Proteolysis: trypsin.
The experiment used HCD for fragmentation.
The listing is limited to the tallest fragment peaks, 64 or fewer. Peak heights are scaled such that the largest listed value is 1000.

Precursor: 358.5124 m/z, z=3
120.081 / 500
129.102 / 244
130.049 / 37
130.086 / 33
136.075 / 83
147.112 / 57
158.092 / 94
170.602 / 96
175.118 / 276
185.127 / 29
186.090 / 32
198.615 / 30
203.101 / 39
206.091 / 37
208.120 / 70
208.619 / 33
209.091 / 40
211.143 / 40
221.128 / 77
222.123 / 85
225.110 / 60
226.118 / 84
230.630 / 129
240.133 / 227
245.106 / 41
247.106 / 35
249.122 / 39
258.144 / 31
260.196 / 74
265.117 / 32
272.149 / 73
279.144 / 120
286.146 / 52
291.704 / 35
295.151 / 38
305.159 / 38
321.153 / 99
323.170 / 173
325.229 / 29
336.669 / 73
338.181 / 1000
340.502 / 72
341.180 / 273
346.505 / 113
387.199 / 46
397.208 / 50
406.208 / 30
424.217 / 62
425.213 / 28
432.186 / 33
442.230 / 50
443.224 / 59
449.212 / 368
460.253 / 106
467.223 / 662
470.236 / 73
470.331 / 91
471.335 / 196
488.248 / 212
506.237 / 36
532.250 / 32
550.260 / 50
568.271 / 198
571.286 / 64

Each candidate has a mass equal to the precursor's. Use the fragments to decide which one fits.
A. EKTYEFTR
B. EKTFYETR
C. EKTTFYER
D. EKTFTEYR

Which one? D, EKTFTEYR.

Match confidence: very high
Peak labels: y_1 (175.118), y_2 (338.181), y_3 (467.223), y_4 (568.271), b_2 (258.144), y_1-NH3 (158.092), y_2-NH3 (321.153), y_3-H2O (449.212), y_3-H2O^2 (225.110), y_4-H2O (550.260), b_2-H2O (240.133), b_3-H2O (341.180), b_4-H2O (488.248), b_5-H2O^2 (295.151), internal-TF-CO (221.128), internal-TF (249.122), immonium F (120.081), immonium Y (136.075)